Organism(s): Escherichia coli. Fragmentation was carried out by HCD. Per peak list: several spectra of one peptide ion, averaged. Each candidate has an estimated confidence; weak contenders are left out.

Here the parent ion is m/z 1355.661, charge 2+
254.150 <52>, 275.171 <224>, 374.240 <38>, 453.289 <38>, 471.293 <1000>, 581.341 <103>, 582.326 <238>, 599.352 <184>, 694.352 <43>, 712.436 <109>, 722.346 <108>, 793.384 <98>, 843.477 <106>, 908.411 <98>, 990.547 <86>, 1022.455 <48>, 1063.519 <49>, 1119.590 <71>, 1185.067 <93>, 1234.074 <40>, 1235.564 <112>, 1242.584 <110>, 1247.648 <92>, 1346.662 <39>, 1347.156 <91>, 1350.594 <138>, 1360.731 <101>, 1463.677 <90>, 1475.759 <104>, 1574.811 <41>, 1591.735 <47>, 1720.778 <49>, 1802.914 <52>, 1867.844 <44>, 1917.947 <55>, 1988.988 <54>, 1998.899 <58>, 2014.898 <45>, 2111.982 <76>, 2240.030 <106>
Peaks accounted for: 275.171 [y3 +GAK], 374.240 [y4 +V], 471.293 [y5 +P], 599.352 [y6 +Q], 712.436 [y7 +I], 843.477 [y8 +M], 990.547 [y9 +F], 1119.590 [y10 +E], 1247.648 [y11 +Q], 1360.731 [y12 +I], 1475.759 [y13 +D], 1802.914 [y16 +NNV], 1917.947 [y17 +D], 1988.988 [y18 +A], 1063.519 [y19²⁺ +H], 1185.067 [y22²⁺ +GGE], 1242.584 [y23²⁺ +N[Deamidated]], 722.346 [b7], 793.384 [b8 +A], 908.411 [b9 +D], 1022.455 [b10 +N], 1235.564 [b12 +NV], 1350.594 [b13 +D], 1463.677 [b14 +I], 1591.735 [b15 +Q], 1720.778 [b16 +E], 1867.844 [b17 +F], 1998.899 [b18 +M], 2111.982 [b19 +I], 2240.030 [b20 +Q], 582.326 [y6-NH3], 1234.074 [y23-NH3²⁺], 694.352 [a7], 1346.662 [precursor-H2O²⁺], 1347.156 [precursor-NH3²⁺], 254.150 [int PVG]
First choice: IIN[Deamidated]GGEHADNNVDIQEFMIQPVGAK
How sure: high, 99%
Modifications: deamidation on N3
Calculated monoisotopic mass: 2709.3068 Da
Matched intensity: 95%
Protein match: Enolase (eno, P0A6P9)
Residues: 153-177
Taxon: Escherichia coli
Residues whose order the peaks leave open: G4-E6, N11-V12, G23-K25